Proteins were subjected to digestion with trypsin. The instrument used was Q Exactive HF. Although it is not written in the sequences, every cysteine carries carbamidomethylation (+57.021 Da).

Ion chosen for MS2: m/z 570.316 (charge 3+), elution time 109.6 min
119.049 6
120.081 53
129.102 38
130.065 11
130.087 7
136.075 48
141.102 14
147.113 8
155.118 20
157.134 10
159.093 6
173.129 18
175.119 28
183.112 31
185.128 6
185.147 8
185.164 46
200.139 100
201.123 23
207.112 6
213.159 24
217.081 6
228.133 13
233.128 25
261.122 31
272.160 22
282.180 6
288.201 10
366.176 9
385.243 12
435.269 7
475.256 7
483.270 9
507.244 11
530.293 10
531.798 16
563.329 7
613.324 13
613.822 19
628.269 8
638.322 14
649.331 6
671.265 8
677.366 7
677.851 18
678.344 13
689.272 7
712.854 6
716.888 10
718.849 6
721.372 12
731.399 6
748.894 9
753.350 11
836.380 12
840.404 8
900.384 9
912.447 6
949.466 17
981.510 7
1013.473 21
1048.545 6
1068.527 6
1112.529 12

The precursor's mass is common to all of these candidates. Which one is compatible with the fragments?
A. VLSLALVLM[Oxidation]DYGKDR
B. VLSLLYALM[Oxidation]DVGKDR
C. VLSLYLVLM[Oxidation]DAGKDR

The answer is A, VLSLALVLM[Oxidation]DYGKDR.

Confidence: very high, 99%
Identified fragments:
136.075  immonium Y
185.164  a2
175.119  y1
213.159  b2
272.160  int SLA
1013.473  y8
613.822  y10++ M+1
949.466  y8-CH4SO
638.322  y5
613.324  y10++
1112.529  y9
385.243  int LSLA
753.350  y6
507.244  y8++
716.888  y13-CH4SO++
748.894  y13++
900.384  y7
475.256  y4
282.180  b3-H2O
1048.545  y9-CH4SO